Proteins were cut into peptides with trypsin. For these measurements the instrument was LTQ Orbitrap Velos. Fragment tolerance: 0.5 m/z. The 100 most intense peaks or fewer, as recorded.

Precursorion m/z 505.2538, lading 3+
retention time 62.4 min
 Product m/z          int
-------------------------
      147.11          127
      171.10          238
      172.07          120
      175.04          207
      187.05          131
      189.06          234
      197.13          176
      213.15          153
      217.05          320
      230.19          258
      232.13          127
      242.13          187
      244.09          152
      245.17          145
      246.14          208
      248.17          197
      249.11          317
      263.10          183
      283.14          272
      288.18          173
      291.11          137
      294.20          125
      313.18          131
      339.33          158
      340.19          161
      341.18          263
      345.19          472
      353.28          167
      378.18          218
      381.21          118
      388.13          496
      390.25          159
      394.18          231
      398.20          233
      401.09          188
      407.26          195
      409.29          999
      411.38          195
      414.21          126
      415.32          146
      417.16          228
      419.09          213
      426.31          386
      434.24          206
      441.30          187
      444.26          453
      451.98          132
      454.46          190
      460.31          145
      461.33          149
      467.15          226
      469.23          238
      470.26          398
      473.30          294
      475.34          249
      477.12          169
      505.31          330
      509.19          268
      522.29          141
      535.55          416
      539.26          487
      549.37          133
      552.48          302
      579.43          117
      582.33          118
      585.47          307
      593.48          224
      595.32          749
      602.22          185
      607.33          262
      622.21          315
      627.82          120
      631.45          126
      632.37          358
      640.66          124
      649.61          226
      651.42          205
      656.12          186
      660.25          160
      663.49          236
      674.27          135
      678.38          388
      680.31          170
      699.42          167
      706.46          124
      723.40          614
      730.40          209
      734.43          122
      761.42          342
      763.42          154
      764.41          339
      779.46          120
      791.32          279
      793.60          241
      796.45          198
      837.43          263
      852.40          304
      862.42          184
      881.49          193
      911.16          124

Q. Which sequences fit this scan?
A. TDQVYAIQGEPHR, 99%

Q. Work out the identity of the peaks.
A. 409.29 [y3]; 595.32 [y5]; 723.40 [y6]; 454.46 [y8(2+)]; 585.47 [y10(2+)]; 649.61 [y11(2+)]; 217.05 [b2]; 345.19 [b3]; 444.26 [b4]; 607.33 [b5]; 678.38 [b6]; 460.31 [b8(2+)]; 294.20 [y2-18]

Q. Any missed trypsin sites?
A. Missed sites: 0.

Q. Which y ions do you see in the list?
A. y3, y5, y6, y8, y10 and y11.